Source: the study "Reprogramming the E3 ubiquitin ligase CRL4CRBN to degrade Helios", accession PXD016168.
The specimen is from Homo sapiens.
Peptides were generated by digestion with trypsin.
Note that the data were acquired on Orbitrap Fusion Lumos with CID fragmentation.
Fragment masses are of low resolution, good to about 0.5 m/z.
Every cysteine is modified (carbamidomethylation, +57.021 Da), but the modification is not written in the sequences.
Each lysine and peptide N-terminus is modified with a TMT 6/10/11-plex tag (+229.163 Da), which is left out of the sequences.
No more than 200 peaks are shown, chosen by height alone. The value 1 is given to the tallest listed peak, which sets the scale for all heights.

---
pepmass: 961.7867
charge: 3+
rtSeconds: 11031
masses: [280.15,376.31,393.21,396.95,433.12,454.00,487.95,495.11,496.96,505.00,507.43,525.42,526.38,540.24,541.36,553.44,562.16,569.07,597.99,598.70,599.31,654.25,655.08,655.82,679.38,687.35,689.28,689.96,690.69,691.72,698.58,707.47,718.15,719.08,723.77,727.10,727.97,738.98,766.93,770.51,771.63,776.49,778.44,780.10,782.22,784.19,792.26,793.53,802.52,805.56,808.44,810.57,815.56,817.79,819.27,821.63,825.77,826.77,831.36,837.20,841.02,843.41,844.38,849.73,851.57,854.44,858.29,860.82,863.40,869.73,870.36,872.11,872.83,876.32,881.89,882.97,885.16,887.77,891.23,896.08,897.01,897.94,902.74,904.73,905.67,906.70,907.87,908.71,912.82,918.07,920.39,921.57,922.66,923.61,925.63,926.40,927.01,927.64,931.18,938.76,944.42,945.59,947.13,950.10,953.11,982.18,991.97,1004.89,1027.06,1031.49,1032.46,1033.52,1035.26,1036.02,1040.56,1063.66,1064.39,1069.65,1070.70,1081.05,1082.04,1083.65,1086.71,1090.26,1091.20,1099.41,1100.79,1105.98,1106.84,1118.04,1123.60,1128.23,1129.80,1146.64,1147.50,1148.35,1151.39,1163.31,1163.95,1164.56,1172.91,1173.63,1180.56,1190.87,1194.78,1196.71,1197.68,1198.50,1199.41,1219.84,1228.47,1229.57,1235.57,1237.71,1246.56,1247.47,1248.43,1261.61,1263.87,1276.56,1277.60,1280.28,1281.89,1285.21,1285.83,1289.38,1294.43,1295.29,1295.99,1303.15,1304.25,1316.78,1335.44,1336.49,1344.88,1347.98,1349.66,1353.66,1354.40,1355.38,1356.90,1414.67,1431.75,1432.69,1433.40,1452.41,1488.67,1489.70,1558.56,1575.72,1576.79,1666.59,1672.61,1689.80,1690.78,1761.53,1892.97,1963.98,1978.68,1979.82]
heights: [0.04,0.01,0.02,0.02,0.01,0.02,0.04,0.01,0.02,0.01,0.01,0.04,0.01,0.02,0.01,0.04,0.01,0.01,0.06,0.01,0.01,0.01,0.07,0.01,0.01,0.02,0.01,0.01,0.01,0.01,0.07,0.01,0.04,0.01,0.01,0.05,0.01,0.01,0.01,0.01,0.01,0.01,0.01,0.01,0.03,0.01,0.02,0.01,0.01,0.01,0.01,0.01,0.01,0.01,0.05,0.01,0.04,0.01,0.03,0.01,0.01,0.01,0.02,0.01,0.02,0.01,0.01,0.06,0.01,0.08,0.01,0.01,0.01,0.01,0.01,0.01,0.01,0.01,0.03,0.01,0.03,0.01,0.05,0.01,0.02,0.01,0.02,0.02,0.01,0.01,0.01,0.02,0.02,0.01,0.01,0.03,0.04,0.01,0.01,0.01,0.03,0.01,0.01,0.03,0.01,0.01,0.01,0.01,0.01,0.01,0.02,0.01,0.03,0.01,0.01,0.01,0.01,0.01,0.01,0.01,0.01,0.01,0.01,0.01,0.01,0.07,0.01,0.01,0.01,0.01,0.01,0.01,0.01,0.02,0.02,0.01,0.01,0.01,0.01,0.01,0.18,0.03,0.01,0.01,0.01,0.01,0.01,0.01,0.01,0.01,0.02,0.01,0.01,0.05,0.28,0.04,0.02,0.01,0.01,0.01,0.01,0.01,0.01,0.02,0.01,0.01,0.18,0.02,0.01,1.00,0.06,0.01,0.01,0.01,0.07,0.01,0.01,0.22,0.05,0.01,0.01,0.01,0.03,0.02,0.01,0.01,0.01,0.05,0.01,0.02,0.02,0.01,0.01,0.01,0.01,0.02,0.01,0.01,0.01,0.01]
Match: HSAPGLLSMANSGPSTNGCQFFITC
Reliability: firm, 99%
Error: +1.0 ppm; Cleavages seen: 14 of 24; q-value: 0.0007; Protein: Peptidyl-prolyl cis-trans isomerase H (PPIH, O43447); Neutral mass: 2882.338 Da; Order not fixed by the main ion series: H1-A3, P4-L6, S8-A10, P14-S15, G18-C19, Q20-F21, T24-C25
What each peak is: 1246.56 [b22^2+], 1294.43 [b23-NH3^2+], 1172.91 [b21^2+], 869.73 [b16^2+], 655.08 [b11^2+], 698.58 [b12^2+], 597.99 [b10^2+], 727.10 [b13^2+], 819.27 [b15^2+], 280.15 [y2], 525.42 [b3], 926.40 [b17^2+], 1035.26 [b19^2+], 1431.75 [y12], 905.67 [b7], 393.21 [y3], 396.95 [b6^2+], 1146.64 [y9], 1575.72 [y14], 1432.69 [y12 isotope], 1576.79 [y14 isotope], 526.38 [b3 isotope], 906.70 [b7 isotope]